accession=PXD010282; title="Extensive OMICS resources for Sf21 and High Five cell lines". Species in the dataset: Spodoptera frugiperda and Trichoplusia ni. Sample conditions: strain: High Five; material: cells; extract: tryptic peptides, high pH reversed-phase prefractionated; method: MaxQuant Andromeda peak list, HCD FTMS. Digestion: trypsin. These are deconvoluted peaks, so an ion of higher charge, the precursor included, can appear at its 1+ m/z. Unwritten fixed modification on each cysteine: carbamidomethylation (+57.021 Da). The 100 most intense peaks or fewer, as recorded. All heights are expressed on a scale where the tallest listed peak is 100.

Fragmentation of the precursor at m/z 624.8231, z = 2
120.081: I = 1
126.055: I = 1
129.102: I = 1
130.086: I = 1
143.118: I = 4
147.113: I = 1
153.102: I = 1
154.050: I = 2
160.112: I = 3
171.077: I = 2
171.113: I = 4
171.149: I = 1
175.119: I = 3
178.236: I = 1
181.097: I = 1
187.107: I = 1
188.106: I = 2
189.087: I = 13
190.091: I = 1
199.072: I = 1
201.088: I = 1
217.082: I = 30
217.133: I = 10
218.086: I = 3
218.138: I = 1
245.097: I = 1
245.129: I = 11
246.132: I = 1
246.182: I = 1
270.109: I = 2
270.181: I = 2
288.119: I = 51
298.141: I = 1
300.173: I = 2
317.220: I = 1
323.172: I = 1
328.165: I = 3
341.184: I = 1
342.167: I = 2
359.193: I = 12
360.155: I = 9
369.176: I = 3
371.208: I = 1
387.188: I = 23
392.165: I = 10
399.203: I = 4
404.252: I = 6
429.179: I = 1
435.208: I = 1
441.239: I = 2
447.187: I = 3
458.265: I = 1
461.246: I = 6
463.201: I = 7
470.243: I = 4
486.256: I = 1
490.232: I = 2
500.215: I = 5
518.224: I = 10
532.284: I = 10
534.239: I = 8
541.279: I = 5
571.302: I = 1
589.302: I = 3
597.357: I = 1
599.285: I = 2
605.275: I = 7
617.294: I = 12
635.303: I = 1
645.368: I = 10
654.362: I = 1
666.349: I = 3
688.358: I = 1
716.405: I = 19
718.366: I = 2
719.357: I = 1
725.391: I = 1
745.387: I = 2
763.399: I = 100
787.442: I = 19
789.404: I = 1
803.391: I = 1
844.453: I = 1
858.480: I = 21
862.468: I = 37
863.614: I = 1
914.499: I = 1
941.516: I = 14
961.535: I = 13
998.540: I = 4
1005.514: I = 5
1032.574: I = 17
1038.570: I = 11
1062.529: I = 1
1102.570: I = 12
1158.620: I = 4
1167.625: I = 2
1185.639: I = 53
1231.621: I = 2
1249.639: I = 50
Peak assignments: {"147.113": "y1 +K", "246.182": "y2 +V", "317.220": "y3 +A", "404.252": "y4 +S", "666.349": "y6 +FD", "763.399": "y7 +P", "862.468": "y8 +V", "961.535": "y9 +V", "1032.574": "y10 +A", "217.082": "b2 +SE", "288.119": "b3 +A", "387.188": "b4 +V", "486.256": "b5 +V", "129.102": "y1-H2O", "130.086": "y1-NH3", "745.387": "y7-H2O", "844.453": "y8-H2O", "199.072": "b2-H2O", "270.109": "b3-H2O", "369.176": "b4-H2O", "189.087": "a2", "359.193": "a4", "458.265": "a5", "143.118": "int. AV-CO", "171.113": "int. AV", "201.088": "int. EA", "217.133": "int. PF-CO", "245.129": "int. PF", "270.181": "int. AVV", "360.155": "int. PFD", "447.187": "int. PFDS", "518.224": "int. PFDSA", "617.294": "int. PFDSAV", "120.081": "imm. F", "190.091": "a2 isotope", "218.086": "b2 isotope", "218.138": "int. PF-CO isotope", "246.132": "int. PF isotope"}
Interpretation: SEAVVPFDSAVK
Posterior probability: 90%
Also possible: -
PTMs: none; Calculated mass: 1247.6398 Da; Precursor mass error: -6.5 ppm; Bond coverage: 9 of 11; Protein match: Uncharacterized protein LOC113494126 isoform X1 (LOC113494126, A0A7E5VIJ3); Position in protein: 4391-4402; Taxon: Trichoplusia ni; Residues the ladder does not order: S1-E2, F7-D8